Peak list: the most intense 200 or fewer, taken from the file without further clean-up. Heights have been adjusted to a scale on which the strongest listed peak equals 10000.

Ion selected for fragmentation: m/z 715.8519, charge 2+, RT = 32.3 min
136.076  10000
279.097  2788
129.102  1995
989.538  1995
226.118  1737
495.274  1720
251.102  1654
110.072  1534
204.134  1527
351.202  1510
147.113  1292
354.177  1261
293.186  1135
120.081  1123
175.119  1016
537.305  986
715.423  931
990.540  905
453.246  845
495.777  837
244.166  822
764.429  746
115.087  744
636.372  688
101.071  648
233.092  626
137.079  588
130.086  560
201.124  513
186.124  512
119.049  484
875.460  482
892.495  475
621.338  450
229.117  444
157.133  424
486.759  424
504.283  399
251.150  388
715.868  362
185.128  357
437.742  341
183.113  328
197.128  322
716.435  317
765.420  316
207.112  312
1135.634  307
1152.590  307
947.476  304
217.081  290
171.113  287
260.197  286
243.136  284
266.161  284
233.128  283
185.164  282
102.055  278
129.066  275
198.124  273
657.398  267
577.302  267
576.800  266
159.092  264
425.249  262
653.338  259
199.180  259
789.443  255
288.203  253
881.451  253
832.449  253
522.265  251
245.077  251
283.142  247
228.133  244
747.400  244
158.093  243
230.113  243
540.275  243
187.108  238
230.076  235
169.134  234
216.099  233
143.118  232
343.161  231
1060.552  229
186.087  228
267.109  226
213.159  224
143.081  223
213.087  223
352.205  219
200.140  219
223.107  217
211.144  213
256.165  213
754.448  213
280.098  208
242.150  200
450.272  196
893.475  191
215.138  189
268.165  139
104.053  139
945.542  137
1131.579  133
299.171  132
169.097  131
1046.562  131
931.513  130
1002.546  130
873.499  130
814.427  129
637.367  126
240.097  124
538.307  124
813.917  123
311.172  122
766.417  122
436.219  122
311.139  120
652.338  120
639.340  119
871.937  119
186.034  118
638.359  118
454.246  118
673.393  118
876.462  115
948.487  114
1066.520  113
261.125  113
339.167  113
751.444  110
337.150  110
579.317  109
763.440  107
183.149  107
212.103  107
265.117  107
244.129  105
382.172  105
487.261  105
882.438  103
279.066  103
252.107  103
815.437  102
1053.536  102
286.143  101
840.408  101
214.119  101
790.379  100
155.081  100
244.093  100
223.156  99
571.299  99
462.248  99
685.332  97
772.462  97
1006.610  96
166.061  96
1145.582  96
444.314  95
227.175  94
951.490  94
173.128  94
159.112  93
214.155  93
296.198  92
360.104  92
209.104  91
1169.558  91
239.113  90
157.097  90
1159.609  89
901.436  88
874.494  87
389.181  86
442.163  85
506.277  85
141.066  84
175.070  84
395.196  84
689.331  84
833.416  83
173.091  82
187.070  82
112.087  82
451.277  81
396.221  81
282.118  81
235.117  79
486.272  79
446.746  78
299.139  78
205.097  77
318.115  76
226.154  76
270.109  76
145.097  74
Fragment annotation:
| m/z | ion |
|---|---|
| 136.076 | immonium Y |
| 279.097 | b2 |
| 129.102 | y1-H2O |
| 989.538 | y9 |
| 226.118 | int. PQ |
| 495.274 | y9 2+ |
| 251.102 | a2 |
| 204.134 | y2 |
| 351.202 | y3 |
| 147.113 | y1 |
| 354.177 | int. PQQ |
| 120.081 | immonium F |
| 537.305 | y5 |
| 990.540 | y9 isotope |
| 453.246 | int. PQQV |
| 495.777 | y9 2+ isotope |
| 764.429 | y7 |
| 636.372 | y6 |
| 101.071 | immonium Q |
| 137.079 | immonium Y isotope |
| 130.086 | y1-NH3 |
| 186.124 | y2-H2O |
| 875.460 | y8-NH3 |
| 892.495 | y8 |
| 486.759 | y9-NH3 2+ |
| 437.742 | y8-H2O 2+ |
| 1152.590 | y10 |
| 233.128 | int. YP-CO |
| 198.124 | int. PQ-CO |
| 577.302 | y10 2+ isotope |
| 576.800 | y10 2+ |
| 228.133 | int. QV |
| 747.400 | y7-NH3 |
| 540.275 | int. PQQVS |
| 187.108 | y2-NH3 |
| 352.205 | y3 isotope |
| 200.140 | int. QV-CO |
| 280.098 | b2 isotope |
| 450.272 | y4 |
| 538.307 | y5 isotope |
| 454.246 | int. PQQV isotope |
| 876.462 | y8-NH3 isotope |
| 261.125 | int. YP |
| 487.261 | y9-NH3 2+ isotope |
| 252.107 | a2 isotope |
| 389.181 | int. YPQ |
| 442.163 | b3 |
| 451.277 | y4 isotope |
| 486.272 | y9-H2O 2+ |
| 446.746 | y8 2+ |
| 205.097 | int. FG |
Assignment: YDYPQQVSVFGK [confident]
Molecular formula: C67H95N15O20
Intensity explained: 57%
Bond coverage: 10 of 11
Precursor neutral mass: 1429.689 Da
Residues the ladder does not order: Y1-D2
Another precursor seems to contribute: AAIETGVATLPYPK, 2+, precursor 715.90. Ions: b2 143.081, y2 244.166, b3 256.165, y4 504.283, b9 814.427, y9 945.542

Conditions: Sample source (organism): Salmonella enterica subsp. enterica serovar Cerro. Sample details: strain: Cerro 87; material: cell lysate pull-down; medium: LB; treatment: PT-modified DNA probe B12 pull-down. Proteolysis: trypsin. What were the spectra measured on? Q Exactive.